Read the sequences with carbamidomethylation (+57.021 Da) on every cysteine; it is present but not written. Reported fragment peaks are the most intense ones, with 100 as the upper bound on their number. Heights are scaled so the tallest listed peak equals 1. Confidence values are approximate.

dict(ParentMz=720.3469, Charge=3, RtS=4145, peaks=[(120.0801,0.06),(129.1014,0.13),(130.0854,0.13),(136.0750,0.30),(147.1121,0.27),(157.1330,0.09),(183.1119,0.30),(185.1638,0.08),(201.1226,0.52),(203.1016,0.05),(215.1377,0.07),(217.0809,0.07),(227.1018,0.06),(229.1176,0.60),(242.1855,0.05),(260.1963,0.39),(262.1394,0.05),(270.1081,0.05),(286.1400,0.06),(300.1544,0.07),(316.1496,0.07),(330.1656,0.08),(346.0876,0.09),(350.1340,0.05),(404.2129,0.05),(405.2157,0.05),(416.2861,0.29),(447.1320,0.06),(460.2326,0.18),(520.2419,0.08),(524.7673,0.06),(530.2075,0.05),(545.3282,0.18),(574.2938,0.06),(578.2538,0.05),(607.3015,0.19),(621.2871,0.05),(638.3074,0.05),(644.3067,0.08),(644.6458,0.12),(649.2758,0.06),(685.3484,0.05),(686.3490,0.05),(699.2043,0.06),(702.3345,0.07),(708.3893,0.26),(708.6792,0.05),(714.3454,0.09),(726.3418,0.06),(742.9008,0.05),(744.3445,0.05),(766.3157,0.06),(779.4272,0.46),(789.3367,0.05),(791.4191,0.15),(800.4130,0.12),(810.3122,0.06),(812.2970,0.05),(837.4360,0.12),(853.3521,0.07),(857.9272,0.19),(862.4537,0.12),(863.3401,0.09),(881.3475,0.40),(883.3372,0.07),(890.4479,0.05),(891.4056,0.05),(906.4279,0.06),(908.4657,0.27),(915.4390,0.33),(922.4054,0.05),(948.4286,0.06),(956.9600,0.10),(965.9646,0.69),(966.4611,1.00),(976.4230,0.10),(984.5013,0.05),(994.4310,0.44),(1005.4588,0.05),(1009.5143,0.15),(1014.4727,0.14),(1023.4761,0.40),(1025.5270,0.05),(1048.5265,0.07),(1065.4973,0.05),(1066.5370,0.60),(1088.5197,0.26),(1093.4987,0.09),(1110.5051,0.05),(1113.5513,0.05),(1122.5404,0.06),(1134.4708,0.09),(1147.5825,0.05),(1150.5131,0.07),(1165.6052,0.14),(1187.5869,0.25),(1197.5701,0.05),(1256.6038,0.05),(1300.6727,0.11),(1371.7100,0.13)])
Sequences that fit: unassigned
Neutral mass: 2158.019 Da

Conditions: Biological source: Methanococcus maripaludis. Digestion protease: trypsin. MS/MS acquired on Orbitrap Fusion Lumos.